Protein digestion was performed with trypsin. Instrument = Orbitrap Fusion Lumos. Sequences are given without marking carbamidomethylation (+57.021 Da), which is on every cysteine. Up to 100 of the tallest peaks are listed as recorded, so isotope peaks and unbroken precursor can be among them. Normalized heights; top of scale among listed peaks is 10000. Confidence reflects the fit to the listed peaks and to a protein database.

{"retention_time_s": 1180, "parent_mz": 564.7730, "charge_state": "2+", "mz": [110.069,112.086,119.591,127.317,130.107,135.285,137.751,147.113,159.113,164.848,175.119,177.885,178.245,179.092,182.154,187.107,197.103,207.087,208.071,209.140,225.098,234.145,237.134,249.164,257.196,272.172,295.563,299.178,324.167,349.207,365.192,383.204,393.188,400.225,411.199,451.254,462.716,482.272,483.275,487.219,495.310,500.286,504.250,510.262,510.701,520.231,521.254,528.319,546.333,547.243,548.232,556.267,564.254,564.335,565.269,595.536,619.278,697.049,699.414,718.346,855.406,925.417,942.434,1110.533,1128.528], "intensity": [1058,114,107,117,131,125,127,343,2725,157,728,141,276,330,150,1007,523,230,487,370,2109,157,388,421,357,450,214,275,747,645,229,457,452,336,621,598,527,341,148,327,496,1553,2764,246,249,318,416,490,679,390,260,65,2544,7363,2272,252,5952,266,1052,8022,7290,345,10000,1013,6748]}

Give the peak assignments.
175.119 y1, 504.250 y4, 619.278 y5, 718.346 y6, 855.406 y7, 942.434 y8, 521.254 y9++, 187.107 b2, 411.199 b4, 510.262 b5, 487.219 y4-NH3, 925.417 y8-NH3, 462.716 y8-H2O++, 393.188 b4-H2O, 159.113 a2, 383.204 a4, 482.272 a5, 556.267 parent-NH3++, 197.103 SH-CO internal, 207.087 SH-H2O internal, 209.140 HV-CO internal, 225.098 SH internal, 237.134 HV internal, 324.167 VSH internal, 110.069 imm H, 112.086 imm R-NH3, 483.275 a5 13C

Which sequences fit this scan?
SVSHVDNNTR
ID confidence: 99%

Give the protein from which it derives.
Uncharacterized protein (g.19952, A0A1B6GMB1, Cuerna arida), residues 7 to 16.